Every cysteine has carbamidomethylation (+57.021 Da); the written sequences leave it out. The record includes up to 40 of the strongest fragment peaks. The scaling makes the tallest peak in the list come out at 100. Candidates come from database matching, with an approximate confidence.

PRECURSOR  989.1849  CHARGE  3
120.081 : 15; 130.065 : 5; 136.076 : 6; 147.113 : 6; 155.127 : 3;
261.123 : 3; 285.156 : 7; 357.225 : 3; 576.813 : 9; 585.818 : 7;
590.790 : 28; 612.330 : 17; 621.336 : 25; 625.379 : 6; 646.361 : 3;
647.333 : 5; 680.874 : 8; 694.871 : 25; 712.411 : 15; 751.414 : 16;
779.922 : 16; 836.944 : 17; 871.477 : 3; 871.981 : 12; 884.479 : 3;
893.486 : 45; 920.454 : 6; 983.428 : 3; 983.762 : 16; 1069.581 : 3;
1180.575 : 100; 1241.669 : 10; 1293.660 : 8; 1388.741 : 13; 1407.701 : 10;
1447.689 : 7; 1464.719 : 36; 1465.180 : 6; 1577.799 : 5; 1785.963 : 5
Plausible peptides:
* (carb)-SRLPKSPPYTAFLGNLPYDVTEESIK (probable, 90%)
Elemental formula: C135H209N33O42
Monoisotopic mass: 2964.5233 Da
Explained intensity: 88%
Protein: Eukaryotic translation initiation factor 4B (EIF4B, P23588)
Protein positions: 88-113
Organism: Homo sapiens
Observed mass: 2964.533 Da
Peak annotations: immonium F 120.081, immonium Y 136.076, y1 147.113, int. PY 261.123, int. LGN 285.156, b10-H2O 2+ 576.813, b10 2+ 585.818, y10 2+ 590.790, b11-H2O 2+ 612.330, b11 2+ 621.336, b5 625.379, y11 2+ 647.333, b12 2+ 694.871, b6 712.411, b13 2+ 751.414, b14 2+ 779.922, b15 2+ 836.944, b16-H2O 2+ 884.479, b16 2+ 893.486, y8 920.454, b9 1069.581, y10 1180.575, b11 1241.669, y11 1293.660, b12 1388.741, y12 1407.701, y13-NH3 1447.689, y13 1464.719, y14 1577.799, b16 1785.963

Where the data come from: Taxon: Homo sapiens. Experimental condition: material: cells; strain: 143B.TK- and its rho0 derivative (mixed); method: SILAC labelling, Q Exactive; silac mix: rho0 cells versus parental 143B.TK- cells. The digestion used trypsin. The technique used to fragment the peptides was HCD.